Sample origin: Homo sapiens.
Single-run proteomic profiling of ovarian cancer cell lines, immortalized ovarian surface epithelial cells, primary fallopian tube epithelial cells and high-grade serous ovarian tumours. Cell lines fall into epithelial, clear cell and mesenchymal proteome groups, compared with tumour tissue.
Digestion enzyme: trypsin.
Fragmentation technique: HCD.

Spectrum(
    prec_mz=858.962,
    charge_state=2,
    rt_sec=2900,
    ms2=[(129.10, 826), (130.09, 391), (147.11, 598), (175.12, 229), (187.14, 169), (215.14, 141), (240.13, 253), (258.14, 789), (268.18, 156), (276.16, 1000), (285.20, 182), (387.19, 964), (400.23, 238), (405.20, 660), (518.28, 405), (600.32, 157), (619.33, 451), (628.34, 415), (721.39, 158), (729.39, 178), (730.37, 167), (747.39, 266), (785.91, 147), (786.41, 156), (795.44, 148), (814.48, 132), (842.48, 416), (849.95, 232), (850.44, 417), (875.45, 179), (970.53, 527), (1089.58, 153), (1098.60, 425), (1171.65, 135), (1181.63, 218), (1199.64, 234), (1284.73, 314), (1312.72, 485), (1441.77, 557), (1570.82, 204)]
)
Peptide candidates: {"KRDVETLQQTIEEK": 0.99}
Formula: C72H125N21O27; Calculated mass: 1715.9054 Da; Bonds covered: 11 of 13; Taxon: Homo sapiens; Order not shown by the fragments: K1-R2, V4-E5
Ion assignments: {"y1-H2O": 129.10, "y1-NH3": 130.09, "y1": 147.11, "int. TL-CO": 187.14, "int. TL": 215.14, "y2-H2O": 258.14, "b2-NH3": 268.18, "y2": 276.16, "b2": 285.20, "y3-H2O": 387.19, "b3": 400.23, "y3": 405.20, "y4": 518.28, "b10++": 600.32, "y5": 619.33, "b5": 628.34, "b12++": 721.39, "b6": 729.39, "y6-NH3": 730.37, "y6": 747.39, "b13++": 785.91, "b13++ 13C": 786.41, "a7": 814.48, "b7": 842.48, "prec-H2O++": 849.95, "prec-NH3++": 850.44, "y7": 875.45, "b8": 970.53, "y9": 1089.58, "b9": 1098.60, "a10": 1171.65, "b10-H2O": 1181.63, "b10": 1199.64, "a11": 1284.73, "b11": 1312.72, "b12": 1441.77, "b13": 1570.82}